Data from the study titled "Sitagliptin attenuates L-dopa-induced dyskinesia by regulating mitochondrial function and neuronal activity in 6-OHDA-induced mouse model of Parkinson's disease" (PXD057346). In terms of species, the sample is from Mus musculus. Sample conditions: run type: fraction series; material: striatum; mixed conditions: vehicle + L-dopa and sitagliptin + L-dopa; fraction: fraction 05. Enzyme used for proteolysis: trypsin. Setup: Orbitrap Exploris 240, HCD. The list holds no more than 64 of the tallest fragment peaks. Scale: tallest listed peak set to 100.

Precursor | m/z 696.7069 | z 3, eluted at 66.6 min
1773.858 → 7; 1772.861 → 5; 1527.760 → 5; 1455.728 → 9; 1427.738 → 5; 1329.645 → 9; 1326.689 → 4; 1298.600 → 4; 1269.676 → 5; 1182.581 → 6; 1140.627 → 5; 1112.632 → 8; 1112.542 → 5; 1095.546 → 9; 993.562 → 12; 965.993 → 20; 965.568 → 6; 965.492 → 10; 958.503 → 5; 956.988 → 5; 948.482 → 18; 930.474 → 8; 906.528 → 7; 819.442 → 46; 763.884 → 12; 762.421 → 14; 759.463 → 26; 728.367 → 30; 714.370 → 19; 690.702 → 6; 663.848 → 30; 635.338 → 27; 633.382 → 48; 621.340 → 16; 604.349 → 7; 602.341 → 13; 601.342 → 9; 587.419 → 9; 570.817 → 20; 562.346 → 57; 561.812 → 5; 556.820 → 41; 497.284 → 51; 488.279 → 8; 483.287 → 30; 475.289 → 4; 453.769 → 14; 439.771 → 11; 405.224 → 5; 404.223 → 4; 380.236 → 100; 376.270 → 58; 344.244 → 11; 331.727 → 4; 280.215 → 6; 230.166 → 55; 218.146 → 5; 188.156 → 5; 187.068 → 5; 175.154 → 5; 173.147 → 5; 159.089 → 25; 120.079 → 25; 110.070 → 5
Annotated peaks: {"Imm-F": 120.079, "Imm-W": 159.089, "internal-EG": 187.068, "whole tag": 230.166, "y1": 376.270, "b3++": 380.236, "b4++": 453.769, "b5-H2O++": 488.279, "b5++": 497.284, "b6-H2O++": 561.812, "y2": 562.346, "b6++": 570.817, "b1": 587.419, "y3": 633.382, "b7++": 635.338, "b8++": 663.848, "precursor-H2O+++": 690.702, "b9++": 728.367, "b3": 759.463, "y4": 762.421, "b10++": 763.884, "y5": 819.442, "b4": 906.528, "y6-H2O": 930.474, "y6": 948.482, "a5": 965.568, "b5": 993.562, "y7": 1095.546, "a6": 1112.632, "b6": 1140.627, "y8": 1182.581, "b7": 1269.676, "b8": 1326.689, "y9": 1329.645, "a9": 1427.738, "b9": 1455.728}
Match: (+229.16)-K(+229.16)GDFSFEGEAWK(+229.16) (confidence 0.99)
Modifications: a TMT 6/10/11-plex tag on the N-terminus, a TMT 6/10/11-plex tag on K1 and a TMT 6/10/11-plex tag on K12 | Precursor error: -14.7 ppm | Explained intensity: 74% | Bond coverage: 10 of 11 | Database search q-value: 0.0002 | Organism: Mus musculus | Observed mass: 2087.099 Da